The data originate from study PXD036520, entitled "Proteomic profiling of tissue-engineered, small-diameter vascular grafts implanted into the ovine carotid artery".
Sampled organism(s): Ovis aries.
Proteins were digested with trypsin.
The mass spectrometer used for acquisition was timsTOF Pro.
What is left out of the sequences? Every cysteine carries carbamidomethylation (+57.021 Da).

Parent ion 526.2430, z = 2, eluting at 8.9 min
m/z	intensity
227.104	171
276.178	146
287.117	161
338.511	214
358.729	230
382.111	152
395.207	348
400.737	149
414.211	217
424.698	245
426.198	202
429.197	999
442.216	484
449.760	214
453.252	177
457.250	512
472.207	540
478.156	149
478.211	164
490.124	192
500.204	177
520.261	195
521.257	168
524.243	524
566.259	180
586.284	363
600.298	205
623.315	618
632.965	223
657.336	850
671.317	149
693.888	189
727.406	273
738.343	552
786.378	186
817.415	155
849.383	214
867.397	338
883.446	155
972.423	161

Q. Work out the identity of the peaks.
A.
395.21,y3
524.24,y4
623.32,y5
738.34,y6
849.38,y7-NH3
424.70,y7-H2O^2+
472.21,int. QDVE

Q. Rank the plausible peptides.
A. GQQDVEGYR [near certain, 99%]

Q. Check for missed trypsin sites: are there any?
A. There are none.

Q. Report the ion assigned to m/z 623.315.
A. Assignment for m/z 623.315: y5, i.e. the last 5 residues (VEGYR), charge 1+.

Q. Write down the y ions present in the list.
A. y3, y4, y5 and y6.